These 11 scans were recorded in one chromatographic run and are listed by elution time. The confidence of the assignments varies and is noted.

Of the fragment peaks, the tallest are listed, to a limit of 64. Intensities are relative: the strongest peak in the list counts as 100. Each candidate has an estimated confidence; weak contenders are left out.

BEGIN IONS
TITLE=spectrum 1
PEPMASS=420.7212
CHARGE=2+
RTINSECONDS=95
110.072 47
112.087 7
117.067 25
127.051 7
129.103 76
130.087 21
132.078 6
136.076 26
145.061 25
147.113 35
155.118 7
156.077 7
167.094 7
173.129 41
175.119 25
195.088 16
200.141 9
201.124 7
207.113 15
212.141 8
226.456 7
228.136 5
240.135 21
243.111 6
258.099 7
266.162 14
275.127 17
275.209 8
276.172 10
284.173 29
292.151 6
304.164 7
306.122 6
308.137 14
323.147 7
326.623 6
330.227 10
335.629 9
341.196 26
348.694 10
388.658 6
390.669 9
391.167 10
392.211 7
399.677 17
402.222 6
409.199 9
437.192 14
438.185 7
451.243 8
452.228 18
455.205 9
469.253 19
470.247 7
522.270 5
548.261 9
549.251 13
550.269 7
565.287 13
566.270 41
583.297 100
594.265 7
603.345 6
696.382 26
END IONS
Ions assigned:
* 110.072 = imm. H
* 117.067 = a2
* 127.051 = b2-H2O
* 129.103 = y1-H2O
* 130.087 = y1-NH3
* 145.061 = b2
* 147.113 = y1
* 167.094 = GH-CO internal
* 173.129 = SI-CO internal
* 195.088 = GH internal
* 200.141 = IN-CO internal
* 201.124 = SI internal
* 228.136 = IN internal
* 240.135 = b3-H2O
* 243.111 = NQ internal
* 266.162 = y2-H2O
* 284.173 = y2
* 292.151 = y5++
* 323.147 = QGH internal
* 341.196 = y3
* 348.694 = y6++
* 392.211 = y7++
* 437.192 = NQGH internal
* 451.243 = y4-H2O
* 452.228 = y4-NH3
* 469.253 = y4
* 566.270 = y5-NH3
* 583.297 = y5
* 696.382 = y6
Best candidate: GSINQGHK
Certainty: 99%
Modified residues: none | Error: +3.4 ppm | Order not shown by the fragments: none

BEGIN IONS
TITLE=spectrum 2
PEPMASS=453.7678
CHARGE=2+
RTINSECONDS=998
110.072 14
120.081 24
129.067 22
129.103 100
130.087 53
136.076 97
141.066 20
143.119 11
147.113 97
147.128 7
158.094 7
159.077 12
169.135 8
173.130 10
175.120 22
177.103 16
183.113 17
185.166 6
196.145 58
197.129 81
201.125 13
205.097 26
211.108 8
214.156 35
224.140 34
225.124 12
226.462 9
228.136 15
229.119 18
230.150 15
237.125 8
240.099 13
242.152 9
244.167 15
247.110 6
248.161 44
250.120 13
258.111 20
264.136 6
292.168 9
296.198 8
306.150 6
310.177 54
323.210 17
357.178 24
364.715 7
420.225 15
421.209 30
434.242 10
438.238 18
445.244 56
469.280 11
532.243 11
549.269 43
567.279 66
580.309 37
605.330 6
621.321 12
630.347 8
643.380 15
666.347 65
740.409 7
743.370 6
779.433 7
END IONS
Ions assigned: nothing assigned
Best candidate: none found

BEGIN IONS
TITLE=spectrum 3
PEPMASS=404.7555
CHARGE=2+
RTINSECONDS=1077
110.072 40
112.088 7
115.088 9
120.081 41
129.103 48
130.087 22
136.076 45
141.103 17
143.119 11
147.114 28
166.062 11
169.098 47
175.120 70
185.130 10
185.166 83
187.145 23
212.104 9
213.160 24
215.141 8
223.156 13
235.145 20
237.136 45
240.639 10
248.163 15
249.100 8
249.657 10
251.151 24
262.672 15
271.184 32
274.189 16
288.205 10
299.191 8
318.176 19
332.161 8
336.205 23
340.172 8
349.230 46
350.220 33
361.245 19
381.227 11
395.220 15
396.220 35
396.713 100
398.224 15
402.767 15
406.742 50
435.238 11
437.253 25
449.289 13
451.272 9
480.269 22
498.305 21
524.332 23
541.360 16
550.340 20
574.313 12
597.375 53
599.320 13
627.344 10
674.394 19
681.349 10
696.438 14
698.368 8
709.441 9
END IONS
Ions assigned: nothing assigned
Best candidate: unidentified
A peptide near this m/z would explain some peaks: LVVHITK (2+, m/z 405.27): y1 147.114, b2 213.160, y3 361.245, b4 449.289, y4 498.305, y5 597.375, y6 696.438

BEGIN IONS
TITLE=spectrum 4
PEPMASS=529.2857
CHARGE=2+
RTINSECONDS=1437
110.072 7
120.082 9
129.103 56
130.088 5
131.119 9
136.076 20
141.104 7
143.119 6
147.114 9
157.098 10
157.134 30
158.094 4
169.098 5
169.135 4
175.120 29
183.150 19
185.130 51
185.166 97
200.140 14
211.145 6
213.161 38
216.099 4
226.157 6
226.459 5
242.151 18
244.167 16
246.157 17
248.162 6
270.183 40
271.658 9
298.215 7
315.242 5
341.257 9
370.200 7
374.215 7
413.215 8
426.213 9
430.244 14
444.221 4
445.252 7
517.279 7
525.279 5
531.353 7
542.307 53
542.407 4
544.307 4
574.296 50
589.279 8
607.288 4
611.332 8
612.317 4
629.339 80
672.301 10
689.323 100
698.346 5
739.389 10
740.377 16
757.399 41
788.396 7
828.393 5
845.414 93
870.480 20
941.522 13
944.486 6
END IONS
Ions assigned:
* 158.094 = y1-NH3
* 175.120 = y1
* 185.166 = a2
* 213.161 = b2
* 246.157 = y2
* 270.183 = b3
* 413.215 = y4-NH3
* 430.244 = y4
* 788.396 = y8
* 828.393 = y9-NH3
* 845.414 = y9
Best candidate: VLGGSDVPSAR
Certainty: 65%
Looks chimeric with: IALQSPAGAAR (2+, m/z 527.80): b2 185.130, b3 298.215, y4 374.215, y5 445.252, y6 542.307, y7 629.339, y8 757.399, y9 870.480, y10 941.522

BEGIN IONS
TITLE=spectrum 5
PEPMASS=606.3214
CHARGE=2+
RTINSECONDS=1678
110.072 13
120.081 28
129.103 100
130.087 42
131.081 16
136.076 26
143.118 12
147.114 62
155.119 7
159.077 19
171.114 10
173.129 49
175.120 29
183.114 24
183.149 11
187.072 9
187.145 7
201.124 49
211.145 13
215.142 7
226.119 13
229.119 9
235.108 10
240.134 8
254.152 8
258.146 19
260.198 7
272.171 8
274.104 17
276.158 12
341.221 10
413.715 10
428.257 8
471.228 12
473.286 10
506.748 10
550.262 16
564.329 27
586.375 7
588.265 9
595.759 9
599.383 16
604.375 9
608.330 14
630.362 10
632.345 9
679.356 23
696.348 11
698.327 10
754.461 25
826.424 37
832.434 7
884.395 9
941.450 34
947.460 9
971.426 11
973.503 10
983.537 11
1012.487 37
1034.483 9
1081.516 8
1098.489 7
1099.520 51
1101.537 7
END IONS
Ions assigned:
* 175.120 = y1
* 201.124 = a2
* 229.119 = b2
* 473.286 = y5
* 586.375 = y6
* 754.461 = y8
* 983.537 = y10
Best candidate: VEDNPALAAGVR
Certainty: 70%
Looks chimeric with: ISADFDNFRK (2+, m/z 606.80): y1 147.114, y4 564.329, y5 679.356, y6 826.424, y7 941.450, y8 1012.487, y9 1099.520

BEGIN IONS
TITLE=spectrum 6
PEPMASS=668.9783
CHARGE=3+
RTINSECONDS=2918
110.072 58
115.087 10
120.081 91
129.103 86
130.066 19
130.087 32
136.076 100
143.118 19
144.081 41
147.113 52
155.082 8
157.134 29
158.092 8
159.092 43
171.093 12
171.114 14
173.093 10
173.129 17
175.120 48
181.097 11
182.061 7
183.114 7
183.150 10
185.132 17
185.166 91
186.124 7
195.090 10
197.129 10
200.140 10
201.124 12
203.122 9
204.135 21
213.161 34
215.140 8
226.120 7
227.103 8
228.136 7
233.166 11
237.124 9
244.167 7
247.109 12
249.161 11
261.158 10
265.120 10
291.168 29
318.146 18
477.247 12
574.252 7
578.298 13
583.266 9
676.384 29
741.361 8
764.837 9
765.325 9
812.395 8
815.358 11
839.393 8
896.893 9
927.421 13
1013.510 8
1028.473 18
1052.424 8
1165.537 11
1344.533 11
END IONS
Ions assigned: nothing assigned
Best candidate: none found

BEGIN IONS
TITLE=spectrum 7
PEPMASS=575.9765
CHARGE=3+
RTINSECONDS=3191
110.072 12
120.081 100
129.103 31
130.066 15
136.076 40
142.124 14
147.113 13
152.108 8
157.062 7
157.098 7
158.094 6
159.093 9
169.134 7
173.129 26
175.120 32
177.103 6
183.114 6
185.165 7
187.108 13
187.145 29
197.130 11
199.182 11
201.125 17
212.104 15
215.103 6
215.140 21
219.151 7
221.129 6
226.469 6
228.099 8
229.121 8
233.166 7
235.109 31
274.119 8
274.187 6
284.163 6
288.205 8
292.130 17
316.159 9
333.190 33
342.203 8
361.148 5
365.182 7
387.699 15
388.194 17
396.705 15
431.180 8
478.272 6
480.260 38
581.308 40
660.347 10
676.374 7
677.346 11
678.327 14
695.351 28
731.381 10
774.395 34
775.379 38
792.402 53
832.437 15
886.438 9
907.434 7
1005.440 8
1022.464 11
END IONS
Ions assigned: nothing assigned
Best candidate: unknown

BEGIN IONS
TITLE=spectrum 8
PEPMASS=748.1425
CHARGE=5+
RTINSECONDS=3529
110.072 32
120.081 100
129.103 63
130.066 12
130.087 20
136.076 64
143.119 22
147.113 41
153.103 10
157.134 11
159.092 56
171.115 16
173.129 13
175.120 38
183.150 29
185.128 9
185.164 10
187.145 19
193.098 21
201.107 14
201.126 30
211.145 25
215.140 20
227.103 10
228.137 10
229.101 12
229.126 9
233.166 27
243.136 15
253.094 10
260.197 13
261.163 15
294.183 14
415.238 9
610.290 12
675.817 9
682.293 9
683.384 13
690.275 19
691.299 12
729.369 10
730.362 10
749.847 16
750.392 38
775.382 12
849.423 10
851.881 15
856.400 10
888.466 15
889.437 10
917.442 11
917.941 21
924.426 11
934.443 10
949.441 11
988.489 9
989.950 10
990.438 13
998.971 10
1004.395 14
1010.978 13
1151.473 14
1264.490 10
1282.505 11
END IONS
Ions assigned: nothing assigned
Best candidate: no reliable match

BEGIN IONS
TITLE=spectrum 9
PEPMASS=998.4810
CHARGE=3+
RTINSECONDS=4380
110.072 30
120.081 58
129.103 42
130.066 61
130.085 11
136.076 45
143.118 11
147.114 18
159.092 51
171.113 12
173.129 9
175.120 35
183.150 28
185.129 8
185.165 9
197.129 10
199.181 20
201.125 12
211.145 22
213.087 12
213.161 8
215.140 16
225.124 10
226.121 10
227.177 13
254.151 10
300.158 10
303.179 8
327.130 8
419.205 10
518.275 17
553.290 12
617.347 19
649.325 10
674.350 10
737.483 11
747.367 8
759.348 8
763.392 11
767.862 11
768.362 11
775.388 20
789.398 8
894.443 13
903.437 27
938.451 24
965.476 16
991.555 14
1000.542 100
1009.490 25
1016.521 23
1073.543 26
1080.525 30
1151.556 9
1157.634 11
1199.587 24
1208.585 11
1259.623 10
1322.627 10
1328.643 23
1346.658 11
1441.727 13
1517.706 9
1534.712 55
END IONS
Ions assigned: nothing assigned
Best candidate: unidentified

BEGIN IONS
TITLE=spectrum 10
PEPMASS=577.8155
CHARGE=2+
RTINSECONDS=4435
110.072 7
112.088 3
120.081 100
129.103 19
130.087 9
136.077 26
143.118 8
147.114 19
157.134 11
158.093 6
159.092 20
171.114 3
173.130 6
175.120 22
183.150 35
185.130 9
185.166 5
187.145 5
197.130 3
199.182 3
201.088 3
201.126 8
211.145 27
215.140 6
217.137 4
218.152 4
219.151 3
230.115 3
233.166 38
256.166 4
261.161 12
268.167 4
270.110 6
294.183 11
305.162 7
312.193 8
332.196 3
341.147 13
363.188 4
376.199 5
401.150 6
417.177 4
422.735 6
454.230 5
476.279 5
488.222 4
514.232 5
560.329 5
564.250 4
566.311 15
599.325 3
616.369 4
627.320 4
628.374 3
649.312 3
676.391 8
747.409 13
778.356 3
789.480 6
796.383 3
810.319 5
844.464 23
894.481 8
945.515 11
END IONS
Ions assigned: nothing assigned
Best candidate: no confident match

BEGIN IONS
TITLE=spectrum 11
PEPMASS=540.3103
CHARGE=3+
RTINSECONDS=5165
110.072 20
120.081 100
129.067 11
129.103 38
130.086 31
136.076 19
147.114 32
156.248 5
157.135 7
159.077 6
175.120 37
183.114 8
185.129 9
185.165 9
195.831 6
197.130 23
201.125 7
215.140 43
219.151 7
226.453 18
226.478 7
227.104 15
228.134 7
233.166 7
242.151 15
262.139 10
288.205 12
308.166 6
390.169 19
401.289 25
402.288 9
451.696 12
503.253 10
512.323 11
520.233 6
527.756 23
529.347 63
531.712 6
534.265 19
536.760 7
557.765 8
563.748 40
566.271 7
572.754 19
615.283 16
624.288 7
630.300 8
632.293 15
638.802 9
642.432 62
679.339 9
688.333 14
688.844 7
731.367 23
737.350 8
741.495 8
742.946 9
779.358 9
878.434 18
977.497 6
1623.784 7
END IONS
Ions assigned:
* 120.081 = imm. F
* 136.076 = imm. Y
* 175.120 = y1
* 197.130 = b2
* 288.205 = y2
* 308.166 = b3-H2O
* 390.169 = PEY internal
* 401.289 = y3
* 503.253 = PEYL internal
* 512.323 = y4-NH3
* 529.347 = y4
* 632.293 = PEYLE internal
* 642.432 = y5
* 731.367 = b6
* 741.495 = y6
* 878.434 = b7
* 977.497 = b8
Best candidate: VPEYLEFVIQLIR
Certainty: 99%
Modified residues: none | Error: -2.4 ppm | Order not shown by the fragments: V1-P2, E3-E6

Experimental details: The digestion used trypsin. For these spectra the fragmentation method was HCD.